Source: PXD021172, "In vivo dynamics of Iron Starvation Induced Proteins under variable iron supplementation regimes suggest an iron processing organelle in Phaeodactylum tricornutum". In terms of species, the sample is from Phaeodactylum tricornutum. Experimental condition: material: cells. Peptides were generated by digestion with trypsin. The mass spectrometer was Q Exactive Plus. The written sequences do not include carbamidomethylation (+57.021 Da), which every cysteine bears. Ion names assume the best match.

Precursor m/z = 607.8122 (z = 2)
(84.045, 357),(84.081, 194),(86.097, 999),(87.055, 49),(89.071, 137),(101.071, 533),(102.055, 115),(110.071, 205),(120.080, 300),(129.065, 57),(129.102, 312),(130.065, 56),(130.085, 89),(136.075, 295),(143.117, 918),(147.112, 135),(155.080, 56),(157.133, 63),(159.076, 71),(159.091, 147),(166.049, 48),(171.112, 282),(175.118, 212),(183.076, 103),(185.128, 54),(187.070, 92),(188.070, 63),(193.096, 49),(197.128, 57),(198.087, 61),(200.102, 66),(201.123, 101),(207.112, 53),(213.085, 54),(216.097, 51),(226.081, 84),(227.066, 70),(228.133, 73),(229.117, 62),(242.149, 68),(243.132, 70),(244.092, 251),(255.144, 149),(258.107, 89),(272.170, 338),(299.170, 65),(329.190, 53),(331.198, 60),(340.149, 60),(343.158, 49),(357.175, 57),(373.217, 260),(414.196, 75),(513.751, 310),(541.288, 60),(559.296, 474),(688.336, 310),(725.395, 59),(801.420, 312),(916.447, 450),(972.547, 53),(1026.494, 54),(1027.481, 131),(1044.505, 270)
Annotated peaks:
y1	175.12
y2	272.17
y3	373.22
y4	559.30
y5	688.34
y6	801.42
y7	916.45
y8	1044.51
b2	171.11
b3	299.17
b4	414.20
y2-NH3	255.14
y4-H2O	541.29
y8-H2O	1026.49
y8-NH3	1027.48
y8-H2O++	513.75
a2	143.12
int(DL-CO)	201.12
int(QD-CO)	216.10
int(VQ)	228.13
int(DL)	229.12
int(LE)	243.13
int(QD)	244.09
int(VQD)	343.16
int(QDL)	357.18
imm(E-H2O)	84.05
imm(L/I)	86.10
imm(Q)	101.07
imm(E)	102.06
imm(W)	159.09
Best candidate: AVQDLEWTPR - 99%
Elemental formula: C54H83N15O17; Precursor mass error: +0.6 ppm; Matched intensity: 69%; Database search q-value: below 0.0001; Protein: NAD-dependent epimerase/dehydratase domain-containing protein (PTTT1_LOCUS32339, A0A8J9S9U8); Residues: 300-309